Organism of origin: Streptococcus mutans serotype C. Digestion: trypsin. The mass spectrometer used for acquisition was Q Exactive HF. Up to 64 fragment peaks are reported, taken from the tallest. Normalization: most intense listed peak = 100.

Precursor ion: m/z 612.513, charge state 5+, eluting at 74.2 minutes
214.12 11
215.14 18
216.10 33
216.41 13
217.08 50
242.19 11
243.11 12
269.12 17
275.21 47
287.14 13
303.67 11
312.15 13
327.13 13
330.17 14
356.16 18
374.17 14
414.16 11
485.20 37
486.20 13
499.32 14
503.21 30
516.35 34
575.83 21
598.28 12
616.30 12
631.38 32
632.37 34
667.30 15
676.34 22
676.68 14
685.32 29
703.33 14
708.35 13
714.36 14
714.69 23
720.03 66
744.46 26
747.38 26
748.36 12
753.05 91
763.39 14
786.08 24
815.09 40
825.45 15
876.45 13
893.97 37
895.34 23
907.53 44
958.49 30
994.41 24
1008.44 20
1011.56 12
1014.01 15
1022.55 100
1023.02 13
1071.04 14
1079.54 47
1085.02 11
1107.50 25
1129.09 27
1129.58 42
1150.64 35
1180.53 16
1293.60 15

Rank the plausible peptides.
ASQSEISVVNQEHEQEIKDYIDQIKK, probability 99%

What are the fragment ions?
- 275.21: y2
- 516.35: y4
- 631.38: y5
- 744.46: y6
- 907.53: y7
- 1022.55: y8
- 1150.64: y9
- 575.83: y9 2+
- 632.37: y10 2+
- 825.45: y13 2+
- 893.97: y14 2+
- 958.49: y15 2+
- 1079.54: y17 2+
- 720.03: y17 3+
- 1129.09: y18 2+
- 753.05: y18 3+
- 786.08: y19 3+
- 815.09: y20 3+
- 287.14: b3
- 374.17: b4
- 503.21: b5
- 616.30: b6
- 703.33: b7
- 499.32: y4-NH3
- 1014.01: y16-NH3 2+
- 1071.04: y17-NH3 2+
- 269.12: b3-H2O
- 356.16: b4-H2O
- 485.20: b5-H2O
- 598.28: b6-H2O
- 685.32: b7-H2O
- 214.12: internal-VN
- 216.10: internal-SQ
- 217.08: internal-SE
- 242.19: internal-IK
- 243.11: internal-NQ
- 312.15: internal-SEI-H2O
- 330.17: internal-SEI

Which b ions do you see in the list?
b3, b4, b5, b6 and b7.

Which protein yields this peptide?
Chorismate synthase (aroC, Q8DUW1), residues 184 to 209.

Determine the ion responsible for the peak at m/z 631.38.
m/z 631.38 corresponds to y5, i.e. the last 5 residues (DQIKK), charge 1+.

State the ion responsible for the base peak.
The peak at m/z 1022.55 comes from y8, that is, the last 8 residues (DYIDQIKK), charge 1+.